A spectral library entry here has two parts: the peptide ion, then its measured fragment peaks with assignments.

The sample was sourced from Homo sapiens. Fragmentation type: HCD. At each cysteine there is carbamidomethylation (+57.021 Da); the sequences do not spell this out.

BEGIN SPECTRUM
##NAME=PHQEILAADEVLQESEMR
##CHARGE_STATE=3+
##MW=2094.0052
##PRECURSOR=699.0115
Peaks
102.055[7] "immonium E"
110.072[3] "immonium H"
114.945[4]
131.118[5]
134.993[5]
175.119[16] "y1"
175.776[3]
199.181[3]
203.680[3]
204.854[3]
213.922[3]
235.119[4] "b2"
240.098[3] "int(QE-H2O)"
242.150[5] "int(LQ)"
245.077[22] "int(DE)"
258.109[13] "int(QE)"
283.760[4]
306.159[22] "y2"
316.114[7] "int(ADE)"
344.145[6] "int(DEV)"
347.381[3]
371.192[5] "int(QEI)"
381.165[5] "y6-H2O^2+"
383.594[3]
395.215[12] "b7^2+"
435.201[7] "y3"
488.249[18] "b9^2+"
492.220[6] "b4"
507.671[4]
522.234[39] "y4"
539.275[6]
552.770[39] "b10^2+"
602.304[5] "b11^2+"
605.303[21] "b5"
633.267[6] "y5-H2O"
651.277[70] "y5"
683.679[4]
718.389[34] "b6"
747.377[4]
761.324[4] "y6-H2O"
761.449[6]
761.490[7]
762.307[24] "y6-NH3"
771.409[4] "b7-H2O"
779.336[98] "y6"
789.428[27] "b7"
857.381[6]
860.464[28] "b8"
892.420[100] "y7"
950.188[4]
975.491[23] "b9"
991.490[23] "y8"
1061.904[4]
1090.523[3]
1104.533[40] "b10"
1120.529[7] "y9"
1203.601[36] "b11"
1235.558[6] "y10"
1316.683[4] "b12"
1317.689[5] "b12 isotope"
1626.269[4]
1945.321[4]
1972.199[4]
2104.939[4]
END SPECTRUM
Certainty: secure

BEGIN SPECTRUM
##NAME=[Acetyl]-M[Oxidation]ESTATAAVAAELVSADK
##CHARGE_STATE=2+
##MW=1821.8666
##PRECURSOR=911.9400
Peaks
162.619[5]
190.053[100] "b1"
255.098[8] "b2-CH4SO"
265.118[8]
294.954[14]
300.120[9]
306.162[7]
319.098[39] "b2"
333.177[10] "y3"
374.394[7]
406.132[12] "b3"
420.212[43] "y4"
447.258[12]
471.157[44]
489.168[68] "b4-H2O"
494.813[10]
496.996[11]
509.995[19]
519.279[34] "y5"
560.206[54] "b5-H2O"
577.309[10]
578.217[9] "b5"
632.363[11] "y6"
661.256[36] "b6-H2O"
679.261[11] "b6"
690.347[10]
732.290[66] "b7-H2O"
761.410[17] "y7"
821.336[43] "b8"
832.443[46] "y8"
901.873[12]
902.379[20] "b9-H2O"
903.492[63] "y9"
1002.557[58] "y10"
1003.548[13]
1073.582[80] "y11"
1144.628[65] "y12"
1245.673[70] "y13"
1316.717[17] "y14"
END SPECTRUM
Certainty: secure